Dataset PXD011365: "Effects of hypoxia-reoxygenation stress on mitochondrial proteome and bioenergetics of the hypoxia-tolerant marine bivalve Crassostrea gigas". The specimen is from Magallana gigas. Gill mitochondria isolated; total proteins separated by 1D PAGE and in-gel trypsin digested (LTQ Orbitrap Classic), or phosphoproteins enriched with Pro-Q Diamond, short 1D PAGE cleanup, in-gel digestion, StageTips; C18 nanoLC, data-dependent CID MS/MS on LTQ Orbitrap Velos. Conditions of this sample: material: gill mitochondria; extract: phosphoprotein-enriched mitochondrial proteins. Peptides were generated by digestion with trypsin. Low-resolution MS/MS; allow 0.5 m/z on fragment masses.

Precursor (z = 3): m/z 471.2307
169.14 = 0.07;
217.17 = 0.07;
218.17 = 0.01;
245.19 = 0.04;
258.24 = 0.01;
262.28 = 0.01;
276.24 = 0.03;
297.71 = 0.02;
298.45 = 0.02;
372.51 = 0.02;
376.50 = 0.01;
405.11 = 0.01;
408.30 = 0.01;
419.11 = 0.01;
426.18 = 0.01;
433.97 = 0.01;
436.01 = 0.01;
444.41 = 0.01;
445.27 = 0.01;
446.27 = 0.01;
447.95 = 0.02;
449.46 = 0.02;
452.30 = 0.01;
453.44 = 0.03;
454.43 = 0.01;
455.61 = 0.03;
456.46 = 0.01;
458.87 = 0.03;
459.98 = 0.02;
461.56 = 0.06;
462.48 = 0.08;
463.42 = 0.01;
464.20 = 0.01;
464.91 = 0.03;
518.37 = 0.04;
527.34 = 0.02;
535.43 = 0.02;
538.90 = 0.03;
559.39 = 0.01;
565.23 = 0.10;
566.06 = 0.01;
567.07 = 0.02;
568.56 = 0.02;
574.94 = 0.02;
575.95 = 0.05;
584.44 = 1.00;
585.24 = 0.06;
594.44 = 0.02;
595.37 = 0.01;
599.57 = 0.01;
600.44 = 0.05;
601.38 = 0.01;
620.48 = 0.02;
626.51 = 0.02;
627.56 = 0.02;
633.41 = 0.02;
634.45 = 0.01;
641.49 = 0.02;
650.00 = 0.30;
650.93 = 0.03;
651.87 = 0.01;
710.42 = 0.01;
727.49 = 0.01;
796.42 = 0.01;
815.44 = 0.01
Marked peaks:
mz,ion
276.24,y2 +EK
518.37,y4 +IE
527.34,y8 2+
584.44,y9 2+ +N
650.00,y10 2+ +M
245.19,b2 +LM
217.17,a2
Proposed peptides:
1. LMNEKYDIEEK	very strong
PTMs: none
Formula: C61H98N14O22S
Monoisotopic mass: 1410.6701 Da
Error: +0.1 ppm
Matched intensity: 54%
Bond coverage: 5 of 10
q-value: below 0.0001
Observed mass: 1410.670 Da
Residues the ladder does not order: E4-D7, I8-E9, E10-K11